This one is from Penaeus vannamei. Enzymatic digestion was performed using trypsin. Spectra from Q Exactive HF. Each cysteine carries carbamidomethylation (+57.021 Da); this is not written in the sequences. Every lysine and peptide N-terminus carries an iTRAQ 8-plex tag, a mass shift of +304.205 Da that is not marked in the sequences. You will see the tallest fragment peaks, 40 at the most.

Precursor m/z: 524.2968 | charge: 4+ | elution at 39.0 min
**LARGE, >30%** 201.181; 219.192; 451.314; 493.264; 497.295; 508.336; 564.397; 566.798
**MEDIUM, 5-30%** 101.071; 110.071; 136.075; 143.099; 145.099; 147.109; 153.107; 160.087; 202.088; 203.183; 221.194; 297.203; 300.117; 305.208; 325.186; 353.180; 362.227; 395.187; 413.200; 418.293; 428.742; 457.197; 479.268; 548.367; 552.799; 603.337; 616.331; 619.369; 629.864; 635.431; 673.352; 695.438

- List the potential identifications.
  LVSHDEFVNLQGK (almost certain, 99%)

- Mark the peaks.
  451.314 [y1], 493.264 [b6²⁺], 566.798 [b7²⁺], 508.336 [y2], 362.227 [b4-H2O²⁺], 428.742 [b5²⁺], 110.071 [immonium H], 418.293 [b1], 619.369 [y3-NH3], 673.352 [b9²⁺], 616.331 [b8²⁺], 101.071 [immonium Q]